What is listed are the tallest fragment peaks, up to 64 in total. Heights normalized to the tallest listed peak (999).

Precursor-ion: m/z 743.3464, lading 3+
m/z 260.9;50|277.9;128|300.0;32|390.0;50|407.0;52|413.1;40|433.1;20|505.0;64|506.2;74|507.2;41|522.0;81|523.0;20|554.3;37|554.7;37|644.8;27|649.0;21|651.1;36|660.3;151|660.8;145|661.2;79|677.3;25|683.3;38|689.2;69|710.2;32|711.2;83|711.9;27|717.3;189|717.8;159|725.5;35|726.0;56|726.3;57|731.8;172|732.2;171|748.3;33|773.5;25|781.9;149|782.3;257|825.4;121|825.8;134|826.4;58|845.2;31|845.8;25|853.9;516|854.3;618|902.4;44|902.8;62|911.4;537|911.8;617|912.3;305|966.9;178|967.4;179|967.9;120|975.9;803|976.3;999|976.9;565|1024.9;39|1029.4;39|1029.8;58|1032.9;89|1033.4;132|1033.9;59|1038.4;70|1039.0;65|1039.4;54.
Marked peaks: {"277.9": "b2", "407.0": "b3", "506.2": "y4", "522.0": "b4", "523.0": "b4 isotope", "554.3": "y9^2+", "660.3": "y11^2+", "717.3": "y12^2+", "731.8": "b13-H2O^2+", "748.3": "y6", "782.3": "y13^2+", "825.8": "y14^2+", "854.3": "y15^2+", "911.8": "y16^2+", "966.9": "y17-H2O^2+", "976.3": "y17^2+", "1033.4": "y18^2+"}
Best hit: YNEDGSENPDFVLNKPAYR (confidence 99%)
Modifications: none; Calculated monoisotopic mass: 2227.0182 Da; Intensity explained: 42%; Backbone bonds with an ion: 11 of 18; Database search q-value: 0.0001; Residues the ladder does not order: P9-D10, F11-L13, N14-K15, P16-R19

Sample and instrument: Sampled organism(s): Rhizobium cf. leguminosarum. Sample details: material: whole cell lysate; treatment: sulfoquinovose. The digestion used trypsin. MS instrument: LTQ Orbitrap Elite | fragmentation: CID. Fragment tolerance: 0.5 m/z.